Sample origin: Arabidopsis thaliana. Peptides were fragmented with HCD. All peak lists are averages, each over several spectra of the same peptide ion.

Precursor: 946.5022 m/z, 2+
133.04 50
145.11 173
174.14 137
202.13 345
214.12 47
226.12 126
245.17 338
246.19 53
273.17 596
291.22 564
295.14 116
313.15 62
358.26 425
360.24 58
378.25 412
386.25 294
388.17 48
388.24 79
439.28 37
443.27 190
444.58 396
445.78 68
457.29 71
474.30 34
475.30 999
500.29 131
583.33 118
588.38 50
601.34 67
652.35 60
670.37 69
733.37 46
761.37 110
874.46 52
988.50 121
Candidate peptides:
1. (+144.10)-GALGGTC(+57.02)LNVGC(+57.02)IPSK(+144.10)	99%
Molecular formula: C74[13C]6H138N22[15N]2O24S2
Monoisotopic mass: 1890.9899 Da
Bonds covered: 13 of 15
Residues whose order the peaks leave open: V10-C12
Annotation: 133.04 (C(cam) immonium), 145.11 (intact tag), 174.14 (a1), 202.13 (b1), 214.12 (internal NV), 245.17 (a2), 273.17 (b2), 291.22 (y1), 358.26 (a3), 360.24 (y2-H2O), 378.25 (y2), 386.25 (b3), 388.17 (internal C(+57.02)LN), 443.27 (b4), 457.29 (y3-H2O), 475.30 (y3), 500.29 (b5), 583.33 (b6-H2O), 588.38 (y4), 601.34 (b6), 733.37 (a7), 761.37 (b7), 874.46 (b8), 988.50 (b9)